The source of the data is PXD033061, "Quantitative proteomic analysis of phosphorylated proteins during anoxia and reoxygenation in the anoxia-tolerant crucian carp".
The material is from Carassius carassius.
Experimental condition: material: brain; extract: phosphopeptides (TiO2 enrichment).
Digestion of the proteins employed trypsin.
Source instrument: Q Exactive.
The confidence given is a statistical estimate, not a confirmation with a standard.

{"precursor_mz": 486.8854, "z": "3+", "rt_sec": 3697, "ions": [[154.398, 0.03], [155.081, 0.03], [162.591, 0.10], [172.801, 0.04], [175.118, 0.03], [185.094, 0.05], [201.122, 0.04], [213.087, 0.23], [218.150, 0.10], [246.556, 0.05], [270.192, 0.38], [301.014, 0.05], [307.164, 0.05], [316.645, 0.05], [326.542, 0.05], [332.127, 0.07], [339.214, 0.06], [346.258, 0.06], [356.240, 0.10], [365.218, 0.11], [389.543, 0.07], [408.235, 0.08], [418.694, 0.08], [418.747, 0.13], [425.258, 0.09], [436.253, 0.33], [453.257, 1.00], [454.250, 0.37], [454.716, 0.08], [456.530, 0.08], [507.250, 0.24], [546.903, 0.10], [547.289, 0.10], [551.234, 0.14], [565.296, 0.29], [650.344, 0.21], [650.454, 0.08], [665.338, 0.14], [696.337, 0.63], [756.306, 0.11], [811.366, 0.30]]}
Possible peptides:
* RLS(ph)NPDMEAFAK (prob. 99%)
Elemental formula: C59H96N17O22PS; Monoisotopic mass: 1457.6374 Da; Precursor mass error: -2.1 ppm; Matched intensity: 64%; Cleavages seen: 8 of 11; Observed mass: 1457.634 Da; Order taken from the database: R1-L2, S3-N4, A11-K12
Ion assignments: b4-H3PO4+ (453.257); y6+ (696.337); b2+ (270.192); y4+ (436.253); y7+ (811.366); y5+ (565.296); PD internal (213.087); b6-H3PO4+ (665.338); b4+ (551.234); y3+ (365.218); y5-H2O+ (547.289); y2+ (218.150); y8++ (454.716); MEA internal (332.127); b3-H3PO4+ (339.214); PD-CO internal (185.094); y2-NH3+ (201.122)